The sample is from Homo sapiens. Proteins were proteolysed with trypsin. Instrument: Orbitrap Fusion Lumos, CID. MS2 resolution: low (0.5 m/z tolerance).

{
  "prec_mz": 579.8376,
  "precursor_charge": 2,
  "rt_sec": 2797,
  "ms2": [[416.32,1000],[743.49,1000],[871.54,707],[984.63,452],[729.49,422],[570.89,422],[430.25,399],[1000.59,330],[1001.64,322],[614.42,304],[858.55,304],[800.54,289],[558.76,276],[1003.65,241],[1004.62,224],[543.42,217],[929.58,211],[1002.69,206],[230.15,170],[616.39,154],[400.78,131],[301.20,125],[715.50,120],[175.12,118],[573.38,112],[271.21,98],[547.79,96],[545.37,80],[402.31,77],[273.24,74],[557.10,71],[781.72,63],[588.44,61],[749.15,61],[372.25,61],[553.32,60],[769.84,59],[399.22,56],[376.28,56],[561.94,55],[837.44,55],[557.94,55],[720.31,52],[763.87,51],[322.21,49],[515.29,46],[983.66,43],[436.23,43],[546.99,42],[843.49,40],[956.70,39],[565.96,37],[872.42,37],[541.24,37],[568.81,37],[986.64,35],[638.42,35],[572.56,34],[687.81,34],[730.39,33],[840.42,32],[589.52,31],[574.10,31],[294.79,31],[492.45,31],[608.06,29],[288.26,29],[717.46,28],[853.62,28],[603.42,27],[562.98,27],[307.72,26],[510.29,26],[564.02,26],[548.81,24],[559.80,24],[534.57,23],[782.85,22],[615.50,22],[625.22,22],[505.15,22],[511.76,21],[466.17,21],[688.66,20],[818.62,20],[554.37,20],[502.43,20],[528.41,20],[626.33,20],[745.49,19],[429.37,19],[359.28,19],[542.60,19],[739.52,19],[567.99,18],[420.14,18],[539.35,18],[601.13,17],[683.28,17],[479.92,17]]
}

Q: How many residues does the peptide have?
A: It has 9 residues.

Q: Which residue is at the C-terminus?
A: R (arginine).

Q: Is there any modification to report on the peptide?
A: Yes, it carries a TMT 6/10/11-plex tag on the N-terminus.

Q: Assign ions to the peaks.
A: y1 +R at 175.12, y2 +L at 288.26, y3 +A at 359.28, y4 +G at 416.32, y5 +E at 545.37, y6 +A at 616.39, y7 +L at 729.49, y8 +E at 858.55, b1 +[+229.1629]-A at 301.20, b2 +E at 430.25, b3 +L at 543.42, b4 +A at 614.42, b5 +E at 743.49, b6 +G at 800.54, b7 +A at 871.54, b8 +L at 984.63, y2-NH3 at 271.21, y8-H2O at 840.42, a2 at 402.31, a5 at 715.50, a7 at 843.49, precursor-H2O²⁺ at 570.89, b4 M+1 at 615.50, y7 M+1 at 730.39, b7 M+1 at 872.42

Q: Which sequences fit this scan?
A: [+229.1629]-AELAEGALR [99%]

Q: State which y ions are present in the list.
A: y1, y2, y3, y4, y5, y6, y7 and y8.

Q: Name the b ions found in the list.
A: b1, b2, b3, b4, b5, b6, b7 and b8.

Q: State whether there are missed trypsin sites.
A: No missed sites.

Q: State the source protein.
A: AP-4 complex subunit mu-1 (AP4M1, O00189), residues 354 to 362.